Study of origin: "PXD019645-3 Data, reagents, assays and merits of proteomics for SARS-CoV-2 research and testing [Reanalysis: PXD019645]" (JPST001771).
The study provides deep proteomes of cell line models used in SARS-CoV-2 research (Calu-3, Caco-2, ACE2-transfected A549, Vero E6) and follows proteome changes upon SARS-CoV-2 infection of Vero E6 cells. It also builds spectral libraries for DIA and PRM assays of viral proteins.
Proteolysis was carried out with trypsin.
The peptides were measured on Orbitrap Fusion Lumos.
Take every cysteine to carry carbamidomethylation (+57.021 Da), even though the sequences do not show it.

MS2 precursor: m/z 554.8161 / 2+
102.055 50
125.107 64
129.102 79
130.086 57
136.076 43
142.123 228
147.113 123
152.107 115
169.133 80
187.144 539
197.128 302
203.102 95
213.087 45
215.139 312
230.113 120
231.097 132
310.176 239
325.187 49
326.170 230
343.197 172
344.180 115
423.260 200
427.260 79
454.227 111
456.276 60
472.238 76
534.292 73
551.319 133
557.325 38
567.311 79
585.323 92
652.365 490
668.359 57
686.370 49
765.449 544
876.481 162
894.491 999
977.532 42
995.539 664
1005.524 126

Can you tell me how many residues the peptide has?
It contains 9 residues.

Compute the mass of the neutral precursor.
From (m/z − 1.00728) × 2 we get 1107.618 Da.

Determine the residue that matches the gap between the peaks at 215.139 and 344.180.
The gap amounts to 129.041; the matching residue is glutamate (E) at residue mass 129.043.

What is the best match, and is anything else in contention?
LTELTQLYK (0.99)

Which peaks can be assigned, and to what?
immonium E at 102.06, y1-H2O at 129.10, y1-NH3 at 130.09, immonium Y at 136.08, y1 at 147.11, a2 at 187.14, b2-H2O at 197.13, int. TE-CO at 203.10, int. TE-H2O at 213.09, b2 at 215.14, int. TQ at 230.11, int. TE at 231.10, y2 at 310.18, int. LTQ-H2O at 325.19, b3-H2O at 326.17, int. LTQ at 343.20, b3 at 344.18, y3 at 423.26, int. ELTQ at 472.24, y4-NH3 at 534.29, y4 at 551.32, y5 at 652.37, b6-H2O at 668.36, b6 at 686.37, y6 at 765.45, y7-H2O at 876.48, y7 at 894.49, y8-H2O at 977.53, y8 at 995.54

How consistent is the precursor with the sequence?
The expected m/z is 554.8161, making the error +0.1 ppm.

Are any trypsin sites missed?
No.